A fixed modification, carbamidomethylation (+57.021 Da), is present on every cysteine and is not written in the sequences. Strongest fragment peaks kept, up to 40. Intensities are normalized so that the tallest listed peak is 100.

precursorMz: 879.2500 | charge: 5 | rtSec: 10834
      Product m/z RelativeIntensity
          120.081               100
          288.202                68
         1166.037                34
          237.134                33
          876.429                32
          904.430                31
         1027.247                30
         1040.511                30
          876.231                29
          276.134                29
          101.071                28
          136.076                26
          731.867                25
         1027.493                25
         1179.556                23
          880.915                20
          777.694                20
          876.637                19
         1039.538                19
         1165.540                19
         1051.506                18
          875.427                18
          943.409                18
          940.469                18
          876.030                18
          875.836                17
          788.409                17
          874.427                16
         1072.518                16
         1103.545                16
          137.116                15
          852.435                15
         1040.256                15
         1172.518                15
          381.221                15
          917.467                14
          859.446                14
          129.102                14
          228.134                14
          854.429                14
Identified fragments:
  101.07 imm Q
  237.13 b2
  288.20 y2
  731.87 b12^2
  788.41 b13^2
  852.44 b14^2
  859.45 y15^2
  875.43 b7-18
  875.84 precursor-17^5
  876.03 precursor-17^5 M+1
  876.23 precursor-17^5 M+2
  876.43 precursor-17^5 M+3
  1051.51 b26^3
Assignment: VHEEEIRELQAQLQEQQVQVEMDM[Oxidation]SKPDLTAALRDIR - 0.45; alternatively VHEEEIRELQAQLQEQQVQVEM[Oxidation]DMSKPDLTAALRDIR - 0.15
These differ only in where the modification sits.

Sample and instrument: Species of origin: Homo sapiens. The sample: material: prostate tissue (FFPE radical prostatectomy); extract: whole cell protein extract, SAX fractionated; method: Super-SILAC spike-in reference, Q Exactive. Digestion: trypsin. These are HCD spectra.